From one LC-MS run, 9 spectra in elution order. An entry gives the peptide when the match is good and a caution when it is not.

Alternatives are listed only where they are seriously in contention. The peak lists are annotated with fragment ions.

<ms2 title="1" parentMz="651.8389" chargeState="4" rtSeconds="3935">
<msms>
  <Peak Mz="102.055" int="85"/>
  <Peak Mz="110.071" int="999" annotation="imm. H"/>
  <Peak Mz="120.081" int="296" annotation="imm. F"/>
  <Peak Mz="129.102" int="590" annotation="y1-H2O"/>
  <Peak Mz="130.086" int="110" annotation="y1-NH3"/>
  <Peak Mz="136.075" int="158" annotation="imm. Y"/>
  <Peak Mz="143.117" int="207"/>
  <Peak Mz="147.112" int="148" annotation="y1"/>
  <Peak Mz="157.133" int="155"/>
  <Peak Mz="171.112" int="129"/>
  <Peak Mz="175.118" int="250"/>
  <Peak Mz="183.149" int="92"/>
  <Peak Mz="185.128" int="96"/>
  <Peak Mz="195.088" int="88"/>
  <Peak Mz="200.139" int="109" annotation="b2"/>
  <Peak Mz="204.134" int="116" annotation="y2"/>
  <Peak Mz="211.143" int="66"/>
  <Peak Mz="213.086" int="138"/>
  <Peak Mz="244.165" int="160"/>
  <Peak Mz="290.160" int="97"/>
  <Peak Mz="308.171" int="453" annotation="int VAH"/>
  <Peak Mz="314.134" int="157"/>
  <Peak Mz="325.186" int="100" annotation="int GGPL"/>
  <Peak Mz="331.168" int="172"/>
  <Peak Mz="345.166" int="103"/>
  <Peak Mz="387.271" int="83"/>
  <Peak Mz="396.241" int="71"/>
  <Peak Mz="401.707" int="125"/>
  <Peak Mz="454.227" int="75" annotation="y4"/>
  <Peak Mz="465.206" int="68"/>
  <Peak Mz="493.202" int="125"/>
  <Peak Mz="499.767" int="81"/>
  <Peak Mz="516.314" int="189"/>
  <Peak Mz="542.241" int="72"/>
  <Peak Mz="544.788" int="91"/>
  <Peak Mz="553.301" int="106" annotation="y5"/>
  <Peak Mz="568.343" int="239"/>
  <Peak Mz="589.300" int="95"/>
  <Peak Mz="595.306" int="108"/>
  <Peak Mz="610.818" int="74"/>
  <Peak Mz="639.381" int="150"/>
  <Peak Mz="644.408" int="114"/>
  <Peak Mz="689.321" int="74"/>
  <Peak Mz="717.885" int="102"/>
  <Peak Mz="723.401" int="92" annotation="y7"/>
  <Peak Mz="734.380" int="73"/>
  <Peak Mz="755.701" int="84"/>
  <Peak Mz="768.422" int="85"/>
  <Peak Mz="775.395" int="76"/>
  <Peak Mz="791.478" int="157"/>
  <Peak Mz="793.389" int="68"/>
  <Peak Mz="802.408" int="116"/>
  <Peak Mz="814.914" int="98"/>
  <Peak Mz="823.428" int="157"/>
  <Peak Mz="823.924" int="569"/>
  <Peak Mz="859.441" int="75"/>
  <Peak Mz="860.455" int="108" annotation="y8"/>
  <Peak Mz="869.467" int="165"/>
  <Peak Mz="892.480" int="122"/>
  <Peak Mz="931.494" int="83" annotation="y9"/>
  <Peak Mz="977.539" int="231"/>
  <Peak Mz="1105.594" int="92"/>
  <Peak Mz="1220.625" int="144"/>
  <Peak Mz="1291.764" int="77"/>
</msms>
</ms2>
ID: KAAFKGDSGGPLLCNNVAHGIVSYGK via the M+1 peak
Match probability: 90%
Competing matches: nothing close
From protein: Cathepsin G (CTSG, P08311)
Protein positions: 194-219

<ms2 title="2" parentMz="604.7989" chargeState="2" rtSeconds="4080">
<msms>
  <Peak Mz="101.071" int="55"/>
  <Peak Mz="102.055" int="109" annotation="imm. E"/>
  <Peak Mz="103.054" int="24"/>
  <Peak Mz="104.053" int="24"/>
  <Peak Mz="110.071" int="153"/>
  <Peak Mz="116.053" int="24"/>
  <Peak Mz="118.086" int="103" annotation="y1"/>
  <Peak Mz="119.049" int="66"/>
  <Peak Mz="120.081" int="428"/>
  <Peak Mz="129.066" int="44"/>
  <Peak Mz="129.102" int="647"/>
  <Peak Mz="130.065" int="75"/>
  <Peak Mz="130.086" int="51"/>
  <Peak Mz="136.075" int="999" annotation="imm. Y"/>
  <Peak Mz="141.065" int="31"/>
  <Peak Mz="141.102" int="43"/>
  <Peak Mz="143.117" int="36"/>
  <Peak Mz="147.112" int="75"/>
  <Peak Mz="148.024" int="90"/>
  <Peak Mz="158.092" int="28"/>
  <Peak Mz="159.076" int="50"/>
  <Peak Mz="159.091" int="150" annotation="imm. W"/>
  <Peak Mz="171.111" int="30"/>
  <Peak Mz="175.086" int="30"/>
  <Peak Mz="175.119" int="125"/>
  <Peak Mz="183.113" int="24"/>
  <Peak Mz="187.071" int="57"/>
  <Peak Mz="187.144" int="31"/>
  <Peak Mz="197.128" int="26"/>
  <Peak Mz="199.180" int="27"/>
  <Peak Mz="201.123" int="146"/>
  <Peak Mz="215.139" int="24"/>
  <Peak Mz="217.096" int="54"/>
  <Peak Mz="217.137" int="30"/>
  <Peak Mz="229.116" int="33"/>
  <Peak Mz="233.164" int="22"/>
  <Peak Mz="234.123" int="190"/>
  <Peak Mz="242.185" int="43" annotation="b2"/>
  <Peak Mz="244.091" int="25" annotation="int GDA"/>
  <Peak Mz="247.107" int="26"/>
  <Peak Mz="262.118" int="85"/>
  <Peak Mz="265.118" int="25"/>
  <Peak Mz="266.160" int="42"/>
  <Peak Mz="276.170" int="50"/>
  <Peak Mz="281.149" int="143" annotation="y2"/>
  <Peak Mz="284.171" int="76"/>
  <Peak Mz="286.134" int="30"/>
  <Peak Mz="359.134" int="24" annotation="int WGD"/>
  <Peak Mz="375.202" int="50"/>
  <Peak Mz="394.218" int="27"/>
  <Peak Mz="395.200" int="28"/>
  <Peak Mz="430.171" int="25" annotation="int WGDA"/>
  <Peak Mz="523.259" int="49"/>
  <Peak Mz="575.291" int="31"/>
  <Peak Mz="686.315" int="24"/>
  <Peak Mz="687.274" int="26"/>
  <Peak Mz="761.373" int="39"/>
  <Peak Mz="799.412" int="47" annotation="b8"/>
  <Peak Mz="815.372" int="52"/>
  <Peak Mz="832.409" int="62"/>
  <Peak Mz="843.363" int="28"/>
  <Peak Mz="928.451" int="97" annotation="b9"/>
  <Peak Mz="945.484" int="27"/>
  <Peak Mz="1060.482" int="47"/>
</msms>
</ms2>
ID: IKWGDAGAEYV
Match probability: 45%
Competing matches: nothing close

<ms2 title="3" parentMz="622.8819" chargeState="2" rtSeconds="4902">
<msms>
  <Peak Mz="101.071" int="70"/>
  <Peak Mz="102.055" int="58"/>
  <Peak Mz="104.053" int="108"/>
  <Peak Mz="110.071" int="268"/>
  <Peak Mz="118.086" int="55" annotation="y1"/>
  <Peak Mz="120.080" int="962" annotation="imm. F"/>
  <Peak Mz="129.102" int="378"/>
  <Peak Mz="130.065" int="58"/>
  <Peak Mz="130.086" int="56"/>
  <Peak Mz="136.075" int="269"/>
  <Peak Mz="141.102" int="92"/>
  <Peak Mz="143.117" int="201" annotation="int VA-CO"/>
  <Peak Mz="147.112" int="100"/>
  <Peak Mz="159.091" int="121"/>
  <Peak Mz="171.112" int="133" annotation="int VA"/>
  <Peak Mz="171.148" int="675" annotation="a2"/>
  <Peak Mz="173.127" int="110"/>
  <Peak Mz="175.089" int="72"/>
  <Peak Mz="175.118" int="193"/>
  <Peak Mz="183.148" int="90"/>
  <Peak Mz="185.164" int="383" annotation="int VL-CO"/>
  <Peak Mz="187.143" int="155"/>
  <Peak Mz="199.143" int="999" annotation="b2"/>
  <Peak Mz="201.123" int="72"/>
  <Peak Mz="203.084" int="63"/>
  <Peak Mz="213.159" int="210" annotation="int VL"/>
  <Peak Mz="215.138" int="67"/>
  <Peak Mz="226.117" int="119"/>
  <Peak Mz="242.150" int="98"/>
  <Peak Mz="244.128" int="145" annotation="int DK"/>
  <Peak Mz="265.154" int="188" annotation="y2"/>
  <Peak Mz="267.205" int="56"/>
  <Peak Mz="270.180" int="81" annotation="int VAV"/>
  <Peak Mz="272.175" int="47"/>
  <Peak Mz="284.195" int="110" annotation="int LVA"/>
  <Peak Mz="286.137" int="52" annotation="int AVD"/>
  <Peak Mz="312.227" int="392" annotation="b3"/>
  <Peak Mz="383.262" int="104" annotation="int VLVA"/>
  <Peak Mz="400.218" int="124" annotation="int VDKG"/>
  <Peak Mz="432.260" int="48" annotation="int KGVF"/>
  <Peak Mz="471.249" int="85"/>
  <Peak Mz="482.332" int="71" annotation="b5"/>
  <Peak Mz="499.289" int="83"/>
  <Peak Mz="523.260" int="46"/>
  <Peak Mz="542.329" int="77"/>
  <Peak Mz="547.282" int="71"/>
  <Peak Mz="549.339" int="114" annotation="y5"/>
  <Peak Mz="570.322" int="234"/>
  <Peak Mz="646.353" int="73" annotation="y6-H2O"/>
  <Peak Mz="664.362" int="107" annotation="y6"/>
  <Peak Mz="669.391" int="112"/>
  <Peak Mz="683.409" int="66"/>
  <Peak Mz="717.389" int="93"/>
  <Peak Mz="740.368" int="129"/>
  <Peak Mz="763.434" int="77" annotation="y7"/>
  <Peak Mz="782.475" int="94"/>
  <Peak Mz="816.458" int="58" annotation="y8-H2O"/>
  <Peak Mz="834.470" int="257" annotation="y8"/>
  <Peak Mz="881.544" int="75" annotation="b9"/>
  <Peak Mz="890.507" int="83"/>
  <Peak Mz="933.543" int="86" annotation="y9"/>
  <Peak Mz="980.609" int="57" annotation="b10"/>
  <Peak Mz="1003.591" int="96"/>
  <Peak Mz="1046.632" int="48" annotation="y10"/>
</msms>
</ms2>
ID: VVLVAVDKGVFV
Match probability: 99%
Competing matches: nothing close
From protein: Complement C3 (C3, P01024)
Protein positions: 593-604

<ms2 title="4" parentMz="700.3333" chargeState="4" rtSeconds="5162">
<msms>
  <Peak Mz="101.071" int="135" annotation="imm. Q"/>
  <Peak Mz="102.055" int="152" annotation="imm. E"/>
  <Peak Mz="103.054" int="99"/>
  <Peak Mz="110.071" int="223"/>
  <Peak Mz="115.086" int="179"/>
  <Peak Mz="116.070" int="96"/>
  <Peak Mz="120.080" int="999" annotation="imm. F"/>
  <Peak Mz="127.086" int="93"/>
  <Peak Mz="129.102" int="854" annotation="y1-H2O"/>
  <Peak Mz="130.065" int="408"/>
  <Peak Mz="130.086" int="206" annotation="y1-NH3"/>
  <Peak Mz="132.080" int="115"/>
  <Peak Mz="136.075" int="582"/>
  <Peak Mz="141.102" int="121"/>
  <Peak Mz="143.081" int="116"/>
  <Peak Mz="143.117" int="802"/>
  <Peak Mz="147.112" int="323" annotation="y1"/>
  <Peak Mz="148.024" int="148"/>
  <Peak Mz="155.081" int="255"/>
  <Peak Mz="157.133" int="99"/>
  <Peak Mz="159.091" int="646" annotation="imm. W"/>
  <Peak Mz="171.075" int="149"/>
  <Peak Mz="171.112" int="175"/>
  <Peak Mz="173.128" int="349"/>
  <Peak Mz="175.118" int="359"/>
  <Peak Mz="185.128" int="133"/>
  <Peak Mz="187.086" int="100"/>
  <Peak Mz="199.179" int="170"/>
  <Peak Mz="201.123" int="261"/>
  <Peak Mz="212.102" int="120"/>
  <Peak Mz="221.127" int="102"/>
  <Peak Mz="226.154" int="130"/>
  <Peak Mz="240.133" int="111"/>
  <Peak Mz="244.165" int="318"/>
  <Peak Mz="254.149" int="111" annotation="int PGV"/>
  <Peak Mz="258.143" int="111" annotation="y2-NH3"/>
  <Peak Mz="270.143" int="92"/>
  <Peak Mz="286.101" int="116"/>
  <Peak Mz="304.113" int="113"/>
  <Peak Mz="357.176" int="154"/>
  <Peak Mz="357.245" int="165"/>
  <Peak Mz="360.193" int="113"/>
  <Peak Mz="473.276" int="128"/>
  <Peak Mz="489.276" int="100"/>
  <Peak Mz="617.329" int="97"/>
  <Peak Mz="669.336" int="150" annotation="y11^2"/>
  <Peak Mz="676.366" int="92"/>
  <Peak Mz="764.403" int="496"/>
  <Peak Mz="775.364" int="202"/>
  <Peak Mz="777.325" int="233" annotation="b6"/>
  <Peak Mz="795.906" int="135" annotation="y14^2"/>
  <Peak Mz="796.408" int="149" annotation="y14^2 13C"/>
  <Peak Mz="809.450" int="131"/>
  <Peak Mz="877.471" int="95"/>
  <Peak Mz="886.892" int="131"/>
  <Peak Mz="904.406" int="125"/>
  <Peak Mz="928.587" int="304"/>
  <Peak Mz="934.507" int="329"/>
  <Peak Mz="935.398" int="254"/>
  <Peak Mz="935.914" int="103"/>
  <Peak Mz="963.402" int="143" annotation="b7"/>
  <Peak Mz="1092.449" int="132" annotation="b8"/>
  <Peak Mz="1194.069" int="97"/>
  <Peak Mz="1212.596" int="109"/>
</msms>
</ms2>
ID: DGDRFWWENPGVFTNEQKDSLQK via the M+2 peak
Match probability: 90%
Competing matches: nothing close
From protein: Lactoperoxidase (LPO, P22079)
Protein positions: 641-663

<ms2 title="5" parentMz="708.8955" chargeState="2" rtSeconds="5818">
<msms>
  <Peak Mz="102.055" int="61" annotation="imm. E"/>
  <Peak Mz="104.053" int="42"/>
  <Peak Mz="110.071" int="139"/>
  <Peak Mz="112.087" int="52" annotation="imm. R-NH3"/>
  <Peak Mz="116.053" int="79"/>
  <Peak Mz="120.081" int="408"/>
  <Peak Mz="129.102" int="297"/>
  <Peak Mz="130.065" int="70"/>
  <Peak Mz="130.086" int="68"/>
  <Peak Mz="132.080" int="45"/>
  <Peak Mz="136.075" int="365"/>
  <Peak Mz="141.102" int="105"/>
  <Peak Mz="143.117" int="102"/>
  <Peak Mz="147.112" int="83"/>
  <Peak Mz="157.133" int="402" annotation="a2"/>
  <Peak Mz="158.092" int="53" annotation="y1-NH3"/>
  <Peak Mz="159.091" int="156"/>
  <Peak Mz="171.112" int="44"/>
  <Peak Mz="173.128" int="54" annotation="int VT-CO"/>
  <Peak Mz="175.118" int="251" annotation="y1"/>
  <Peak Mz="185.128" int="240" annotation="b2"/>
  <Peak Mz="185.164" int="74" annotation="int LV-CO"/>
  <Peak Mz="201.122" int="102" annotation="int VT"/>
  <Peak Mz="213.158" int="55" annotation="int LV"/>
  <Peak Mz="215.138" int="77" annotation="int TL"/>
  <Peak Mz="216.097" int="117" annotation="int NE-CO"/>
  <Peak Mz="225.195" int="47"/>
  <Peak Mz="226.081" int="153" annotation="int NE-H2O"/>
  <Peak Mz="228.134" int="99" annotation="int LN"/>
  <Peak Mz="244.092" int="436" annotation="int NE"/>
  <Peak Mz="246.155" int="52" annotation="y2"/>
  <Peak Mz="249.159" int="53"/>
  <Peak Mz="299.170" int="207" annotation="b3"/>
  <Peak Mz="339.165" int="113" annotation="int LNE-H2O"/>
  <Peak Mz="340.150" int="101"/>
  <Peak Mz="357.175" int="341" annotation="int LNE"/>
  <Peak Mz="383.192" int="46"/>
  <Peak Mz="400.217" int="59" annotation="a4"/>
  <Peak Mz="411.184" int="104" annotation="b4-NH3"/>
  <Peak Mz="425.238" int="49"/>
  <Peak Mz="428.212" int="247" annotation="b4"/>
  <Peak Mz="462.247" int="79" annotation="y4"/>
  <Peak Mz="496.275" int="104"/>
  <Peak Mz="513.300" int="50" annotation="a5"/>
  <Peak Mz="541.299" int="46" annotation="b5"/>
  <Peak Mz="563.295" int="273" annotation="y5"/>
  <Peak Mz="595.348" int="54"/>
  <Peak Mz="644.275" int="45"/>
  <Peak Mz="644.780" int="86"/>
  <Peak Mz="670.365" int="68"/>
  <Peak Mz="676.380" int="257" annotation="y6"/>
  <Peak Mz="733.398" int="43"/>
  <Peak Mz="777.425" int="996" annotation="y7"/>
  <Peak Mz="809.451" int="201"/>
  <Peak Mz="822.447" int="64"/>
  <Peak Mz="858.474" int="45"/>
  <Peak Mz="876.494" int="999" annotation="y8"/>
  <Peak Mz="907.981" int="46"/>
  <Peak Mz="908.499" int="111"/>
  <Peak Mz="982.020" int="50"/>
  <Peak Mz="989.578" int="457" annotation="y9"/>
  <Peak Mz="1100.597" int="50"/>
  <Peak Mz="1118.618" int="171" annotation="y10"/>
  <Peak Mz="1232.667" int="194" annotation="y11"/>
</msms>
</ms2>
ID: ALNELVTLTCLAR
Match probability: 99%
Competing matches: nothing close

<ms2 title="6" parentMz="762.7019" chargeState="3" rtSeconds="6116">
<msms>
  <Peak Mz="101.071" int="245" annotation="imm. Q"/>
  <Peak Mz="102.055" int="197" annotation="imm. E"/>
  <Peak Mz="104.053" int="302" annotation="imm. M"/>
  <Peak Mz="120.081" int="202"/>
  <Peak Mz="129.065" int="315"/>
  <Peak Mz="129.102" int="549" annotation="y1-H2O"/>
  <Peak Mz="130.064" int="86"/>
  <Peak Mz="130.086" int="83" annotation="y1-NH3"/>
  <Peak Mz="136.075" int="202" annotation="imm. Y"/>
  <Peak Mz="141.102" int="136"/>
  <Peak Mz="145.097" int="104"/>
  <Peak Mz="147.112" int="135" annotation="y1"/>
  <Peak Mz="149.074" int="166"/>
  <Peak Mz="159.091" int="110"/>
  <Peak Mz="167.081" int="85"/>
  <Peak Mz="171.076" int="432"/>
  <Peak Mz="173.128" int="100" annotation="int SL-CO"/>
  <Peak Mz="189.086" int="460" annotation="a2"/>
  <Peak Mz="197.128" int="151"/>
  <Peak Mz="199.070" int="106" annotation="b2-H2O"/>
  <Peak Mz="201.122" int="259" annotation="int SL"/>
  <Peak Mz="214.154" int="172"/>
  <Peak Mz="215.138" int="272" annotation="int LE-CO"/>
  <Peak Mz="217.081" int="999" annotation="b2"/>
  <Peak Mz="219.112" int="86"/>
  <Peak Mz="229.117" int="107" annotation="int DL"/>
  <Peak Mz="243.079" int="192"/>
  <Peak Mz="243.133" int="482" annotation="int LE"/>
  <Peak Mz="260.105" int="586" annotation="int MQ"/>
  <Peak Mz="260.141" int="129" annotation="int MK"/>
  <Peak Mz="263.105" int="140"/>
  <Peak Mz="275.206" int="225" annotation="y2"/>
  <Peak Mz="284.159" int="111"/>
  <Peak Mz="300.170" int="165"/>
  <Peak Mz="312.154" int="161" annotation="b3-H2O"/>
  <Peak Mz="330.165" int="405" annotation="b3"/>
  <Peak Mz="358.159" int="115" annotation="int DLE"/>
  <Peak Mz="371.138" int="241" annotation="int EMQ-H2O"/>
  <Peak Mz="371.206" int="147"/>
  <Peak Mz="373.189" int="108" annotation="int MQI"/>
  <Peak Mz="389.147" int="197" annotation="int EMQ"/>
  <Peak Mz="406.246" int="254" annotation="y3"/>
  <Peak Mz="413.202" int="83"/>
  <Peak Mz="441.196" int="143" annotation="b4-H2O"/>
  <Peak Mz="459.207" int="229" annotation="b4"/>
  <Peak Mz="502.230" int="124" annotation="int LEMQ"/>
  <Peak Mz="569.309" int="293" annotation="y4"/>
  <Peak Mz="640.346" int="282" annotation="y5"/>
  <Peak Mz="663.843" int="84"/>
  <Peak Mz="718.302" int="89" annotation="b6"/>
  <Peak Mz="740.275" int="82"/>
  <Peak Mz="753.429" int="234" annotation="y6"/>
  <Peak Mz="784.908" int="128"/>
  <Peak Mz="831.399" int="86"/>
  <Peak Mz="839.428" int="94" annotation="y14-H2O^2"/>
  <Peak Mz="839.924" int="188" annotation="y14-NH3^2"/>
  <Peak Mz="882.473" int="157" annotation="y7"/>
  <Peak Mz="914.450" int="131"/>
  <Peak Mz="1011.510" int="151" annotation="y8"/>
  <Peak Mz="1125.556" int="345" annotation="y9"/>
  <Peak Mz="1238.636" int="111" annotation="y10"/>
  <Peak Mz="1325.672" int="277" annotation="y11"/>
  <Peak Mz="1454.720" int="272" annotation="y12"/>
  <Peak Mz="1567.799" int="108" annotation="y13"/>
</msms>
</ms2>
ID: TDLEMQIESLNEELAYMKK via the M+1 peak
Match probability: 90%
Competing matches: nothing close

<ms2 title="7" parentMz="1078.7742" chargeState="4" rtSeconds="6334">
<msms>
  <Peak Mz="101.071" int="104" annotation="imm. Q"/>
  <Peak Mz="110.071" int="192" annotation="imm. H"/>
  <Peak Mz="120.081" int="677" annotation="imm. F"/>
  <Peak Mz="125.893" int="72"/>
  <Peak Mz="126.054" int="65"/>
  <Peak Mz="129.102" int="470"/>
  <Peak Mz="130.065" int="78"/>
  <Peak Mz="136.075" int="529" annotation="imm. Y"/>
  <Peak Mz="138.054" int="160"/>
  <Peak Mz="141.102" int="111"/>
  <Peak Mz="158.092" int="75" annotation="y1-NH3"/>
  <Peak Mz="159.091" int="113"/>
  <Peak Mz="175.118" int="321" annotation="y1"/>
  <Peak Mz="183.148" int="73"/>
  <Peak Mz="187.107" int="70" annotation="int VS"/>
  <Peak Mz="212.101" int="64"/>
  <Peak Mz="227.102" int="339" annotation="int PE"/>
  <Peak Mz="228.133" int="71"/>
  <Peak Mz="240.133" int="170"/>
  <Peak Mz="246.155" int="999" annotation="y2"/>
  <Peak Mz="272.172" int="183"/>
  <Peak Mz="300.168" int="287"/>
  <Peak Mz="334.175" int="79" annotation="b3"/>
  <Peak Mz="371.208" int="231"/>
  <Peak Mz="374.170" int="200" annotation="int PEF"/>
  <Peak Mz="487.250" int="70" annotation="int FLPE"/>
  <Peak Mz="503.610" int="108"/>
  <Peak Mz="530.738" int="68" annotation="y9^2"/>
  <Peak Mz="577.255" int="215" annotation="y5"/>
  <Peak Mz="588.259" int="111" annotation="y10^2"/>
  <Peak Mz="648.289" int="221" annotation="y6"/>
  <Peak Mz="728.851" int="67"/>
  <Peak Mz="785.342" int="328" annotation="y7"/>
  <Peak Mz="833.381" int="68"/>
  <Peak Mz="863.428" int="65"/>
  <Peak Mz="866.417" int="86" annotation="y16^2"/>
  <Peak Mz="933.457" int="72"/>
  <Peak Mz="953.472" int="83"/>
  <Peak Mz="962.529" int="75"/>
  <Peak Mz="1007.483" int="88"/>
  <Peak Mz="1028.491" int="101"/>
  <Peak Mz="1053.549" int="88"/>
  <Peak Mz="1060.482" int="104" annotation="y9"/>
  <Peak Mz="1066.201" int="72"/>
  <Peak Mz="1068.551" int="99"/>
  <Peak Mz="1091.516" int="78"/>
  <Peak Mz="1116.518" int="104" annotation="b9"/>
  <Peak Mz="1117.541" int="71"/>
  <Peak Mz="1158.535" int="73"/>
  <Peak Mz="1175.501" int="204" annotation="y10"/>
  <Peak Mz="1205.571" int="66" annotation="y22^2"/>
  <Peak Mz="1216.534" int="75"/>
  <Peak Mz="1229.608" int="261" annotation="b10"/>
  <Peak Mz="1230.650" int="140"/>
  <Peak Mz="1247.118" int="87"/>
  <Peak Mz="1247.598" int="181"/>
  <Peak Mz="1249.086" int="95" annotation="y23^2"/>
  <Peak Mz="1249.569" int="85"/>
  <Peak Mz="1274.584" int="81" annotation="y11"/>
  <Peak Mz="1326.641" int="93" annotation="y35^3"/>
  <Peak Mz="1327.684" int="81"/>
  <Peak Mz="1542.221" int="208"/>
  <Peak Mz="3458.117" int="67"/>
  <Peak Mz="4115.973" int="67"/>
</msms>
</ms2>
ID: LYGEKTYNFLPEFLVSTQKTYGADLASVDFQHASEDAR via the M+1 peak
Match probability: 80%
Competing matches: LYGEKTYNFLPEFLVSTQ[+0.9840]KTYGADLASVDFQHASEDAR (confidence 5%)
Either deamidation, or the instrument picked a heavier isotope.
From protein: Leukocyte elastase inhibitor (SERPINB1, P30740)
Protein positions: 92-129

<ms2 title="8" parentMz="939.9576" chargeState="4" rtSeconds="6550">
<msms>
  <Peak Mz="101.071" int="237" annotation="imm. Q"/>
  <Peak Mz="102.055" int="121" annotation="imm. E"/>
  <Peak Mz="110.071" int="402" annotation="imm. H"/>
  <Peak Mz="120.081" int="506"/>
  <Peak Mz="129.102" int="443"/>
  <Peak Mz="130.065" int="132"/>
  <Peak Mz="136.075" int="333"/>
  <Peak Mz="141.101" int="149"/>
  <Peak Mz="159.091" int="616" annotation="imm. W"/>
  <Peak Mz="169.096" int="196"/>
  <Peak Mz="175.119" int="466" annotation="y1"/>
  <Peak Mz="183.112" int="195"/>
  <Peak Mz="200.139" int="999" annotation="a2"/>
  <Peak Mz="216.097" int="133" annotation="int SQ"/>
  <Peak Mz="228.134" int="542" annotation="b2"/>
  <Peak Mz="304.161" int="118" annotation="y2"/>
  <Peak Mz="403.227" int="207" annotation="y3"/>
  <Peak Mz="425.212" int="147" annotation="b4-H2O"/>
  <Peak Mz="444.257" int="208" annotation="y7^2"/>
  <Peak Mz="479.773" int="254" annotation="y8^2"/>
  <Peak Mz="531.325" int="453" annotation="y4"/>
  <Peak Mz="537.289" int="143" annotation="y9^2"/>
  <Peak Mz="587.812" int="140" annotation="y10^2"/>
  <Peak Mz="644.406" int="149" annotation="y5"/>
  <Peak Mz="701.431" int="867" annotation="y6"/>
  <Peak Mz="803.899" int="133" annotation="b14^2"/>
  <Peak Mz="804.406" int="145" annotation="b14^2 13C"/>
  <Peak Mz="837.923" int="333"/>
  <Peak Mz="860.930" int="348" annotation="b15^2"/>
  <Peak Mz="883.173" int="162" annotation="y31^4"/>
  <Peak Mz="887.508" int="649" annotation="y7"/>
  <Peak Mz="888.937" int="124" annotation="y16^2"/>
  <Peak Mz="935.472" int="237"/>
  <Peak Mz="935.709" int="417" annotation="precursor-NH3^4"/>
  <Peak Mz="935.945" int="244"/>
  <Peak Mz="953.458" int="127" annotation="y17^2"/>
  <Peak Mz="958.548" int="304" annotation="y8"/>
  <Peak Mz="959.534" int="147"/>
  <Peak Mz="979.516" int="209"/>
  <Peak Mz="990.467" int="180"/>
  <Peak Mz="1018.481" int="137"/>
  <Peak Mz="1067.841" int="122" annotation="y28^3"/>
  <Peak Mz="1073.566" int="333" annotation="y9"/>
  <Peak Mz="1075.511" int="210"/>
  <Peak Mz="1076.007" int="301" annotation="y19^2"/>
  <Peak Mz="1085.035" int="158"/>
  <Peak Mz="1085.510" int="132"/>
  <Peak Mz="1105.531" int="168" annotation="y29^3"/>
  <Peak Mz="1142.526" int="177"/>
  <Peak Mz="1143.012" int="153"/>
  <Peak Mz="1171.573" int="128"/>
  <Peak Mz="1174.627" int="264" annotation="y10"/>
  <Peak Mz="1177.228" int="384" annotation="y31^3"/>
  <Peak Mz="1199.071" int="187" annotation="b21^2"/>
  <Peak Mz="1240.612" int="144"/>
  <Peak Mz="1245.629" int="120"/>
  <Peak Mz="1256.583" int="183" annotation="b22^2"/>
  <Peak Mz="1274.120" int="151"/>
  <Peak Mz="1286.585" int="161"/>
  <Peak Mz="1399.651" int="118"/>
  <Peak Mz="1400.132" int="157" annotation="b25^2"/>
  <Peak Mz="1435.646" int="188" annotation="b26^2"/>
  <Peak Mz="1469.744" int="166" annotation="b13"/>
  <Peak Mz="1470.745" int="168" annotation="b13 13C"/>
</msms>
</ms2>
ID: NLSQILSDREEIAHNMQ[+0.9840]STLDDATDAWGIKVER
Match probability: 55%
Competing matches: NLSQILSDREEIAHNMQSTLDDATDAWGIKVER via the M+1 peak (confidence 30%)
From protein: Stomatin (STOM, P27105)
Protein positions: 159-191

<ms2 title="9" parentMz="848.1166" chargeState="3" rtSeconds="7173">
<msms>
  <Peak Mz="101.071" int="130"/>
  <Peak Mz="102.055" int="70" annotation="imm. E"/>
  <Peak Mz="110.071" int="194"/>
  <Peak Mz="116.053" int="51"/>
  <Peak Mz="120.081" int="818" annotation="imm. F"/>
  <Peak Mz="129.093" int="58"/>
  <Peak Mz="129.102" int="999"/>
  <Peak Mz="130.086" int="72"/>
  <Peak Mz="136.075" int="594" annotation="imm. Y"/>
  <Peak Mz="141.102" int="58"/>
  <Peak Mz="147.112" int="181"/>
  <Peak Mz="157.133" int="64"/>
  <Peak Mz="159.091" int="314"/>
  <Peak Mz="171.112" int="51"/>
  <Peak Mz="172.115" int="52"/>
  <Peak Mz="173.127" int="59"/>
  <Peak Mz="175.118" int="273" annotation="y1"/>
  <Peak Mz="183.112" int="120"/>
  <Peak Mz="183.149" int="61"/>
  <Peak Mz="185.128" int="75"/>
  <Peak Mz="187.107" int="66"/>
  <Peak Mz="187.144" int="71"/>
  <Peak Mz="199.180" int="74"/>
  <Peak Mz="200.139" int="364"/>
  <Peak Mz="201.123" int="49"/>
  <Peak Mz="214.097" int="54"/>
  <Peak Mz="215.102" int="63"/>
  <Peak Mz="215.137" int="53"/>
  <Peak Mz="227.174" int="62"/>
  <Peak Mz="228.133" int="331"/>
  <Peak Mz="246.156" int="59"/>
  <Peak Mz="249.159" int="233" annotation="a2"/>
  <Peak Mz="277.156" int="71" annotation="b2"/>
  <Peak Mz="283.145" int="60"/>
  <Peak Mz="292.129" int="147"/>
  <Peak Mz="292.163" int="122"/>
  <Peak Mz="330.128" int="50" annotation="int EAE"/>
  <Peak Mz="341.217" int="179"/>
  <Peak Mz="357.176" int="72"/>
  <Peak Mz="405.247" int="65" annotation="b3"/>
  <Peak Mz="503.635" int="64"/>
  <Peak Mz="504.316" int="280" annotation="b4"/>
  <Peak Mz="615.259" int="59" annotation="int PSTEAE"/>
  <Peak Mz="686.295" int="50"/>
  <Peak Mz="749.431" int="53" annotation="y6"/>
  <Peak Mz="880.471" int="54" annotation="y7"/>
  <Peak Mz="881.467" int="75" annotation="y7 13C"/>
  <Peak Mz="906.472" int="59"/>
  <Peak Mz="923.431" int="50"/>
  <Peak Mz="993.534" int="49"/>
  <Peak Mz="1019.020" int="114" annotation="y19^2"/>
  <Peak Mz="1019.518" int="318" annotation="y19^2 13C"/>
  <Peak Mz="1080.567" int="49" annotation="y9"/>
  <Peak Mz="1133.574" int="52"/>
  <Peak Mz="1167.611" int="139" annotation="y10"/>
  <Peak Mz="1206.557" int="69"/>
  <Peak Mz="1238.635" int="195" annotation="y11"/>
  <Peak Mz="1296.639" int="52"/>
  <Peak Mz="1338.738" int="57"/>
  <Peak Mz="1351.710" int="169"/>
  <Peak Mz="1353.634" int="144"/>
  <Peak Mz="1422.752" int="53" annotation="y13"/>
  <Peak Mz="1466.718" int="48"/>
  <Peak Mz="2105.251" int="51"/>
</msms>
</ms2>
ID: IYKVPSTEAEALASSLMGLFEKR via the M+2 peak
Match probability: 90%
Competing matches: nothing close
From protein: Rab GDP dissociation inhibitor beta (GDI2, P50395)
Protein positions: 116-138

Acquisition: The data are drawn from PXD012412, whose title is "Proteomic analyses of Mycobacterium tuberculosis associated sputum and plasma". Species in the dataset: Mycobacterium tuberculosis and Homo sapiens. Sample conditions: extract: FASP tryptic digest. Cleavage enzyme: trypsin. MS instrument: Q Exactive | fragmentation: HCD.